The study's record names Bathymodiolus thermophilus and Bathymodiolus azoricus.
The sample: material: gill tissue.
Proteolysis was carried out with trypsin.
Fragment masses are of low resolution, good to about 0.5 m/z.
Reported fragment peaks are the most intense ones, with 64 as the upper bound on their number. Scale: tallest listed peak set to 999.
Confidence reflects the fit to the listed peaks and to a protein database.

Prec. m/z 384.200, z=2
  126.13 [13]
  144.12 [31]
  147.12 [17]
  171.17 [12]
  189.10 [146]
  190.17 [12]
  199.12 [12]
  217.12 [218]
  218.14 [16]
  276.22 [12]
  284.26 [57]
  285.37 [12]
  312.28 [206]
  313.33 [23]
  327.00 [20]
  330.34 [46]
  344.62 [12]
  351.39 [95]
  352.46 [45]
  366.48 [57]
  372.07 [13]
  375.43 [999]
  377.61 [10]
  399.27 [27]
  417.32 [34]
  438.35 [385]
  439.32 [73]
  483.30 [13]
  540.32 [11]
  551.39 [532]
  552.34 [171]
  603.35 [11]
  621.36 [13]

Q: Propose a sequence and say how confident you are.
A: DTISGFK
Confidence: 99%
Could also be: none

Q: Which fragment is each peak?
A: 351.39 y3, 438.35 y4, 551.39 y5, 217.12 b2, 330.34 b3, 417.32 b4, 312.28 b3-H2O, 399.27 b4-H2O, 189.10 a2, 375.43 p-H2O++, 439.32 y4 13C, 552.34 y5 13C

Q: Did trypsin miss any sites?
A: No, none.